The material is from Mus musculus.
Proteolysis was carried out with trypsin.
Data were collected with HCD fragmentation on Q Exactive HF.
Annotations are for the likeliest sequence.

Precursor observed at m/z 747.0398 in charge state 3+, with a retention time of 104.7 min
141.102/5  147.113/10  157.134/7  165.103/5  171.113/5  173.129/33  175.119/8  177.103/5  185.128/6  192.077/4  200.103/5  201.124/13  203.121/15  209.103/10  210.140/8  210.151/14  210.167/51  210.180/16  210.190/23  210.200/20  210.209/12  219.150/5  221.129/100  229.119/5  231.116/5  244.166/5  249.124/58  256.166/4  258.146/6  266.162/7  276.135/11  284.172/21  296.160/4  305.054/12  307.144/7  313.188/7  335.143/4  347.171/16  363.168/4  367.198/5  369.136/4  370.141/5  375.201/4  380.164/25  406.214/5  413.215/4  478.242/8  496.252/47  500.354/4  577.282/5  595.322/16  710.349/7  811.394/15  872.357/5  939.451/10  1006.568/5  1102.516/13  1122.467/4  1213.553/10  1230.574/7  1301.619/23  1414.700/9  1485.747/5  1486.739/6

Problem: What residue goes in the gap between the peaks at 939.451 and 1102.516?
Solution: The gap is 163.065, which matches tyrosine (Y), residue mass 163.063.

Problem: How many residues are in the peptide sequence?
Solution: It has 19 residues.

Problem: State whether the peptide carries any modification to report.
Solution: None.

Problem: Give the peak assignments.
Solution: 147.11 (y(1)), 284.17 (y(2)), 200.10 (y(3)²⁺), 496.25 (y(4)), 595.32 (y(5)), 710.35 (y(6)), 811.39 (y(7)), 939.45 (y(8)), 1102.52 (y(9)), 1230.57 (y(10)), 1301.62 (y(11)), 1414.70 (y(12)), 1485.75 (y(13)), 249.12 (b(2)), 380.16 (b(3)), 266.16 (y(2)-H2O), 478.24 (y(4)-H2O), 1213.55 (y(10)-NH3), 231.12 (b(2)-H2O), 221.13 (a(2)), 157.13 (int(AL-CO)), 185.13 (int(AL)), 256.17 (int(ALA)), 276.14 (int(FQ)), 313.19 (int(QAL)), 347.17 (int(FQA)), 363.17 (int(AQY)), 375.20 (int(VFQ)), 1486.74 (y(13) 13C)

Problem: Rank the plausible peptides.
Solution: TFMVFQALAQYQTDVPDHK
ID confidence: 0.90

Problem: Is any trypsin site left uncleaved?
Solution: It has none.

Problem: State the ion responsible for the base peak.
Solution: m/z 221.129 is a(2): the first 2 residues (TF), charge 1+, minus CO.